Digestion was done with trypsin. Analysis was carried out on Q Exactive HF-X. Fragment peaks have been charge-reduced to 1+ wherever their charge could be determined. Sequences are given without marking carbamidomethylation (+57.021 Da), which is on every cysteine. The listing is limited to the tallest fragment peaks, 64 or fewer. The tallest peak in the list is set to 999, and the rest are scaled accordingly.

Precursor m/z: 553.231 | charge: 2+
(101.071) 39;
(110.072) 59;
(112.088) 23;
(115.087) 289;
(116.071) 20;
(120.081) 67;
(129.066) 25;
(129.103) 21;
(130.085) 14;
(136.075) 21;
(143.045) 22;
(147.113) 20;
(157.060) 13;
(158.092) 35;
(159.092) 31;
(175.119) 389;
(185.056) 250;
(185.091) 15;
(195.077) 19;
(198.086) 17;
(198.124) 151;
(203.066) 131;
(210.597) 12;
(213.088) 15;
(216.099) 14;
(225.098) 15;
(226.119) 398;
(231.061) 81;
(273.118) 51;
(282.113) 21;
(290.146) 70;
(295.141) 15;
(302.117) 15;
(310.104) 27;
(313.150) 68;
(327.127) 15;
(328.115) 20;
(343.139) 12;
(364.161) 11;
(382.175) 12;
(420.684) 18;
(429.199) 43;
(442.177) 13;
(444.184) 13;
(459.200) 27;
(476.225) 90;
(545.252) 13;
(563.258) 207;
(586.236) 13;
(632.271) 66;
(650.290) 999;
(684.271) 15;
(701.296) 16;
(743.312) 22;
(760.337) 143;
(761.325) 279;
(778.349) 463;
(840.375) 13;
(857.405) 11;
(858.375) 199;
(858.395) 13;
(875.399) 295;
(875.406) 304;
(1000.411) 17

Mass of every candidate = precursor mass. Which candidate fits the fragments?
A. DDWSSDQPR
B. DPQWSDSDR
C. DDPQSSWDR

Choice C, DDPQSSWDR. How many b and y ions match? 3 for A, 3 for B and 9 for C.

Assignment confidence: 99%
Fragment assignments: 101.071 [imm(Q)] | 112.088 [imm(R-NH3)] | 158.092 [y1-NH3] | 159.092 [imm(W)] | 175.119 [y1] | 185.091 [internal-DP-CO] | 198.086 [internal-QS-H2O] | 198.124 [internal-PQ-CO] | 203.066 [a2] | 213.088 [internal-DP] | 216.099 [internal-QS] | 226.119 [internal-PQ] | 231.061 [b2] | 273.118 [y2-NH3] | 290.146 [y2] | 295.141 [internal-PQS-H2O] | 302.117 [internal-WD] | 310.104 [b3-H2O] | 313.150 [internal-PQS] | 328.115 [b3] | 429.199 [y7-H2O²⁺] | 459.200 [y3-NH3] | 476.225 [y3] | 545.252 [y4-H2O] | 563.258 [y4] | 650.290 [y5] | 760.337 [y6-H2O] | 761.325 [y6-NH3] | 778.349 [y6] | 858.375 [y7-NH3] | 875.399 [y7]